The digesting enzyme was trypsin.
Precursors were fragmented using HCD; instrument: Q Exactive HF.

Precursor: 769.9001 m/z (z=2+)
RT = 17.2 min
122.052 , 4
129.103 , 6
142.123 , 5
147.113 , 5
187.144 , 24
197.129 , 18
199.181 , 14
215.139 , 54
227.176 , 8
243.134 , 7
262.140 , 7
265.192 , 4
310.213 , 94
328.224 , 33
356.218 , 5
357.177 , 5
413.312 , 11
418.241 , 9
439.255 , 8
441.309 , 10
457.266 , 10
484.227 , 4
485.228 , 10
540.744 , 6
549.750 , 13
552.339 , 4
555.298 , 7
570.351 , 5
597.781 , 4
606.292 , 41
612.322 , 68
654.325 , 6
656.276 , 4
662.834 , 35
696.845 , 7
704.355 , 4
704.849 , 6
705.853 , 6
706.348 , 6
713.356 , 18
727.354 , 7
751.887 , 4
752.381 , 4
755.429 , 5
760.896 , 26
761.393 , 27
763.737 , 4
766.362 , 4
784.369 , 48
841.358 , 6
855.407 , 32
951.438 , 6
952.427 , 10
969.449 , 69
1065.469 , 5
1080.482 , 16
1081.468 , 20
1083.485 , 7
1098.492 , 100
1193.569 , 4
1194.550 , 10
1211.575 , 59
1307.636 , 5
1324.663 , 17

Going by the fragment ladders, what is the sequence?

Neutral precursor mass: 1537.786 Da, from m/z 769.9001 at charge 2+.

Start at 19.018 (water plus a proton) and follow the y series from the C-terminus:
y1 147.113: +128.095 = K
y2 262.140: +115.027 = D
y3 418.241: +156.101 = R
y4 555.298: +137.057 = H
y5 612.322: +57.024 = G
y6 727.354: +115.032 = D
y7 784.369: +57.015 = G
y8 855.407: +71.038 = A
y9 969.449: +114.042 = N
y10 1098.492: +129.043 = E
y11 1211.575: +113.083 = L/I
y12 1324.663: +113.088 = L/I
What remains between the final y ion and the whole peptide (MH+)? 214.13 = a gap that may be L/I + T (this step gives no order)

b series from the N-terminal end, starting value H+ (1.007):
b2 215.139: +214.132 = a gap that may be L/I + T (this step gives no order)
b3 328.224: +113.085 = L/I
b4 441.309: +113.085 = L/I
b5 570.351: +129.042 = E
b7 755.429: +185.078 = a gap that may be A + N, or G + Q (this step gives no order)

The steps fix [214.132 Da]LLENAGDGHRDK, where a mass stands for residues that they leave open. Any L could be I.

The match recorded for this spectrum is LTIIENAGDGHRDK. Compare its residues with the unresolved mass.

- LT: calculated 214.132, observed 214.132
The peptide's calculated mass is 1537.785 Da.

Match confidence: almost certain, 99%
Assigned peaks: 129.103: y1-H2O, 147.113: y1, 187.144: a2, 197.129: b2-H2O, 199.181: internal II-CO, 215.139: b2, 227.176: internal II, 243.134: internal IE, 262.140: y2, 310.213: b3-H2O, 328.224: b3, 356.218: internal IIE, 357.177: internal IEN, 413.312: a4, 418.241: y3, 441.309: b4, 457.266: internal TIIE, 485.228: y9^2, 540.744: y10-H2O^2, 549.750: y10^2, 552.339: b5-H2O, 555.298: y4, 570.351: b5, 597.781: y11-NH3^2, 606.292: y11^2, 612.322: y5, 654.325: y12-NH3^2, 662.834: y12^2, 696.845: b13^2, 704.355: y13-H2O^2, 704.849: y13-NH3^2, 713.356: y13^2, 727.354: y6, 755.429: b7, 760.896: precursor-H2O^2, 761.393: precursor-NH3^2, 766.362: y7-H2O, 784.369: y7, 855.407: y8, 951.438: y9-H2O, 952.427: y9-NH3, 969.449: y9, 1080.482: y10-H2O, 1081.468: y10-NH3, 1098.492: y10, 1193.569: y11-H2O, 1194.550: y11-NH3, 1211.575: y11, 1307.636: y12-NH3, 1324.663: y12